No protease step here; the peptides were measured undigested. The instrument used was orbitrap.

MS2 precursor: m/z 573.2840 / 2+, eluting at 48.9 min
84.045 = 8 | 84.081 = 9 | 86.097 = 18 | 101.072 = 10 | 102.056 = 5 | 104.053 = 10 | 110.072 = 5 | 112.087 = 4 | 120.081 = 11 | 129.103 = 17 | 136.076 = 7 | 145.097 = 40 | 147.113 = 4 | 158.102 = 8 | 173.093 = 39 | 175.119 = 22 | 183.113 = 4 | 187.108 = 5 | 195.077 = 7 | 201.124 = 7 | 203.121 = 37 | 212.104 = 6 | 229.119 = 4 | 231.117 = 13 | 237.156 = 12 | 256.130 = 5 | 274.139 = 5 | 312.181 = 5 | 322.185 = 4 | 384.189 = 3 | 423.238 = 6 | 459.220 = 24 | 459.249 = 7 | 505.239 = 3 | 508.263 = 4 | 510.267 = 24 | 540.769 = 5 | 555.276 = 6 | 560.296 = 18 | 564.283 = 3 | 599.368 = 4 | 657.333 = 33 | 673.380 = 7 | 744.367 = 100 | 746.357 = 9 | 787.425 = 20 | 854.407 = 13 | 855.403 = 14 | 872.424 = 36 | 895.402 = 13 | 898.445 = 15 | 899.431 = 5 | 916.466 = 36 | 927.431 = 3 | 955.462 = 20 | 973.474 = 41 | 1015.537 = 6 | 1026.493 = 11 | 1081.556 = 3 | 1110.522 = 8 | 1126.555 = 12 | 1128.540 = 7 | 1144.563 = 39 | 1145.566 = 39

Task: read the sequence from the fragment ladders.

For precursor m/z 573.2840 and charge 2+: neutral mass 1144.553 Da.

The y ions, taken from the C-terminus, build up from water plus a proton (19.018):
y1 175.119: +156.101 = R
y2 322.185: +147.066 = F
y3 423.238: +101.053 = T
y4 510.267: +87.029 = S
y5 657.333: +147.066 = F
y6 744.367: +87.034 = S
y7 872.424: +128.057 = Q
y8 973.474: +101.050 = T
Gap from the last y ion to MH+: 172.09 = a gap consistent with A + T

b ladder (N-terminus first), start = proton (1.007):
b2 173.093: +172.086 = a gap consistent with A + T
b3 274.139: +101.046 = T

Reading, N- to C-terminus: <gap 172.086>TQSFSTFR (unresolved stretches are given as masses).

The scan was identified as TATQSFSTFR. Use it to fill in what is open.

172.086 Da is TA, whose residues add up to 172.085.
Its calculated mass is 1144.551 Da, and the precursor gives 1144.553.

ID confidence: very high
Annotation: 84.045 Imm-Q-17, 101.072 Imm-Q, 112.087 Imm-R-17, 120.081 Imm-F, 145.097 a(2), 173.093 b(2), 175.119 y(1), 256.130 b(3)-18, 274.139 b(3), 322.185 y(2), 384.189 b(4)-18, 423.238 y(3), 510.267 y(4), 564.283 parent-18(2+), 657.333 y(5), 744.367 y(6), 854.407 y(7)-18, 855.403 y(7)-17, 872.424 y(7), 955.462 y(8)-18, 973.474 y(8), 1026.493 y(9)-18, 1145.566 parent